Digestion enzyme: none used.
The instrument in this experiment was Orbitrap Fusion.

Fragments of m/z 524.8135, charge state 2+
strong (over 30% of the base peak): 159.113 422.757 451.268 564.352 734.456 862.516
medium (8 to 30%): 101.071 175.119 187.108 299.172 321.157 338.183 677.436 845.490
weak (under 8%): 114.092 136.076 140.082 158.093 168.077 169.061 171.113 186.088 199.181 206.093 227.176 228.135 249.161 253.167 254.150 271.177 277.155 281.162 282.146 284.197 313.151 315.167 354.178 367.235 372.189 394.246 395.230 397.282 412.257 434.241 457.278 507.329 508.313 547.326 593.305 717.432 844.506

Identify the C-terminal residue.
The residue is arginine (R).

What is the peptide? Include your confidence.
1) SVQGIIIYR 99%

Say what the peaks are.
101.071 [immonium Q], 136.076 [immonium Y], 158.093 [y1-NH3], 159.113 [a2], 171.113 [int. GI], 175.119 [y1], 186.088 [int. QG], 187.108 [b2], 199.181 [int. II-CO], 227.176 [int. II], 228.135 [int. VQ], 249.161 [int. IY-CO], 277.155 [int. IY], 284.197 [int. GII], 299.172 [int. QGI], 315.167 [b3], 321.157 [y2-NH3], 338.183 [y2], 354.178 [b4-H2O], 372.189 [b4], 397.282 [int. GIII], 412.257 [int. QGII], 434.241 [y3-NH3], 451.268 [y3], 547.326 [y4-NH3], 564.352 [y4], 677.436 [y5], 717.432 [y6-NH3], 734.456 [y6], 845.490 [y7-NH3], 862.516 [y7]

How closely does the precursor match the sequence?
That is an error of +4.5 ppm, since the calculated m/z is 524.8111.